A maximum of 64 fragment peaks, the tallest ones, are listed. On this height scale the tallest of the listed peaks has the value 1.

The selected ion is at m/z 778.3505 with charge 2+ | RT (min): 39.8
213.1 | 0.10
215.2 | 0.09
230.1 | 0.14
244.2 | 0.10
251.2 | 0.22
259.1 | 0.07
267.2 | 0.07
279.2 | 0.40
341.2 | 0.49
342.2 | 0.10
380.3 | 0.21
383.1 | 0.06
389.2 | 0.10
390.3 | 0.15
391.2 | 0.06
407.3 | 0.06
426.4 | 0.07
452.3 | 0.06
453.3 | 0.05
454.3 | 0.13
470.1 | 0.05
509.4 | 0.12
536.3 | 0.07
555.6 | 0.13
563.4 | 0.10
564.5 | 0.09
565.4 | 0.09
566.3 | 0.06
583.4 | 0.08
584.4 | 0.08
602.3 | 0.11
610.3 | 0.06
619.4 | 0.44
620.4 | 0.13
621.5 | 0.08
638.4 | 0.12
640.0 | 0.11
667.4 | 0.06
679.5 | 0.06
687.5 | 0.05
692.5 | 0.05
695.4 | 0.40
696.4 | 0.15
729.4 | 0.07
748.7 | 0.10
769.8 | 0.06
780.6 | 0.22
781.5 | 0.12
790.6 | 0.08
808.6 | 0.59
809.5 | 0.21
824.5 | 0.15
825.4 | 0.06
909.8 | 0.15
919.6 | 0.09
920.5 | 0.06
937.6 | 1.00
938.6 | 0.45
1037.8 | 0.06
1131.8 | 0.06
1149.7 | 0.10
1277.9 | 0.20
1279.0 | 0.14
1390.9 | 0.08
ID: IHEEEGIEPDQLM[Oxidation]
Probability: 0.99
Mods: oxidation on M13
Formula: C65H102N16O26S
Monoisotopic mass: 1554.6872 Da
Precursor mass error: -0.5 ppm
Bonds covered: 10 of 12
Observed mass: 1554.686 Da
Termini: one end was not made by the enzyme
Peak assignments: 937.6: b8, 808.6: b7, 938.6: b8 iso1, 619.4: y5, 695.4: b6, 279.2: y2, 251.2: b2, 380.3: b3, 809.5: b7 iso1, 1277.9: b11, 390.3: y3-NH3, 696.4: b6 iso1, 1279.0: b11 iso1, 509.4: b4, 638.4: b5, 602.3: y5-NH3, 1149.7: b10, 389.2: y3-H2O, 919.6: b8-H2O, 790.6: b7-H2O, 1390.9: b12, 920.5: b8-H2O iso1, 1131.8: b10-H2O, 667.4: a6, 407.3: y3, 610.3: a5

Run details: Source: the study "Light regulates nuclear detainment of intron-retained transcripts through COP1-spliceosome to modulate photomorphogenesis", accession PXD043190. Sample organism: Arabidopsis thaliana. Recorded for this sample: genotype: DCS4 overexpression (Flag tag); treatment: immunoprecipitation bait DCS4 (Flag tag). Protease used: trypsin. Instrument: Orbitrap Fusion, HCD. Low-resolution MS/MS; allow 0.5 m/z on fragment masses.